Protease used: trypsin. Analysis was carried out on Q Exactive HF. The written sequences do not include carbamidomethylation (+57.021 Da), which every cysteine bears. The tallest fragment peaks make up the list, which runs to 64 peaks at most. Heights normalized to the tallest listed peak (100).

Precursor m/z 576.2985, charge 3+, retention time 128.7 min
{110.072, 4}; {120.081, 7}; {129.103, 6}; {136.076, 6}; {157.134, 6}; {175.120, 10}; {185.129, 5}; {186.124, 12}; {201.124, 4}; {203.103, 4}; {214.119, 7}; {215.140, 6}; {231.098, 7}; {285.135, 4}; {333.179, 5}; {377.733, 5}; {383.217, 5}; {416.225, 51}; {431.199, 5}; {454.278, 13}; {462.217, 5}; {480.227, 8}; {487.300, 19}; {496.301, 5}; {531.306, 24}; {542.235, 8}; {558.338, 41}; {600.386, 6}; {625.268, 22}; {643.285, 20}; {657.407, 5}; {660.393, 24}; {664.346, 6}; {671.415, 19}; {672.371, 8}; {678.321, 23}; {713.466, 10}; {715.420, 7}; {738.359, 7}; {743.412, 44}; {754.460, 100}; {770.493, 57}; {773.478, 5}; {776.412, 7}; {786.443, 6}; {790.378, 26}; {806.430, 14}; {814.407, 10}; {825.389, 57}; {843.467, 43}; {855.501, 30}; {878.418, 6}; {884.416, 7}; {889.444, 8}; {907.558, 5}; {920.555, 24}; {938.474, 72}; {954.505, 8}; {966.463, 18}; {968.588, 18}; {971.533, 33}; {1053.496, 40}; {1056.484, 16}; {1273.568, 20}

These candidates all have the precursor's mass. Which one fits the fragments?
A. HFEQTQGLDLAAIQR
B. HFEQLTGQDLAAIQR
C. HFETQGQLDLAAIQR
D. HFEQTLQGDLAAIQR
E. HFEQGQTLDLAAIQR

D fits best.

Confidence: 90%
Ion assignments:
843.467	y8
558.338	y5
971.533	y9
625.268	b5-H2O
643.285	b5
487.300	y4
671.415	y6
1056.484	b9
175.120	y1
542.235	b4
954.505	y9-NH3
738.359	b6-H2O
120.081	imm F
884.416	b7
786.443	y7
462.217	b8-H2O 2+
110.072	imm H
285.135	b2
Apparently also in the isolation window: ITELGYSCFYIHAR/3 at m/z 577.28, with b2 215.140, y3 383.217, y4 496.301, y6 806.430, y7 966.463, y8 1053.496